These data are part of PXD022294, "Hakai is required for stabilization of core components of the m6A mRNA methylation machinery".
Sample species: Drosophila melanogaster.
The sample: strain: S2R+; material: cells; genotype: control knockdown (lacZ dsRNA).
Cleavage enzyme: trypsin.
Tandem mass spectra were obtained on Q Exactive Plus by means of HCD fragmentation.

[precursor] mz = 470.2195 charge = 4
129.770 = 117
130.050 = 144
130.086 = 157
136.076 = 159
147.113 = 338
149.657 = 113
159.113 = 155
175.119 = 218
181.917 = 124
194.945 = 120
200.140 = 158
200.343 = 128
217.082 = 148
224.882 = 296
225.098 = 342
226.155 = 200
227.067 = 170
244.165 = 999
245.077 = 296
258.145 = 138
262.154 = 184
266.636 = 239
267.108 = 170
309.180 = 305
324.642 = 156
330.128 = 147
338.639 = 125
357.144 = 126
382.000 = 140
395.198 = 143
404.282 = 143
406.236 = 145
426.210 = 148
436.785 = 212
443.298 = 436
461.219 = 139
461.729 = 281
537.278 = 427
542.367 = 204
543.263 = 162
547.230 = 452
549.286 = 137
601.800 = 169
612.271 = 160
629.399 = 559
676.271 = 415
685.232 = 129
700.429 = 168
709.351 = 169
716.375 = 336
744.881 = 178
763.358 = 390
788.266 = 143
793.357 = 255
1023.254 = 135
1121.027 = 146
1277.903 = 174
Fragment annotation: y1 at 147.113 | y2 at 244.165 | y4 at 443.298 | y5 at 542.367 | y6 at 629.399 | y7 at 700.429 | y10²⁺ at 537.278 | y11²⁺ at 601.800 | b5 at 547.230 | b6 at 676.271 | b6²⁺ at 338.639 | y1-NH3 at 130.086 | y2-H2O at 226.155 | y8-H2O²⁺ at 406.236 | b4-CH4SO at 426.210 | b6-CH4SO at 612.271 | b6-NH3²⁺ at 330.128 | ASV internal at 258.145
Suggested sequence: M[+15.9949]RADGEEDEEASVAKPK [0.99]
Elemental formula: C75H124N22O32S | Calculated mass: 1876.8473 Da | Mass error: +0.9 ppm | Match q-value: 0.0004 | Protein match: Nucleolar protein 14 homolog (l(3)07882, Q9VEJ2) | Protein positions: 290-306 | Neutral mass: 1876.849 Da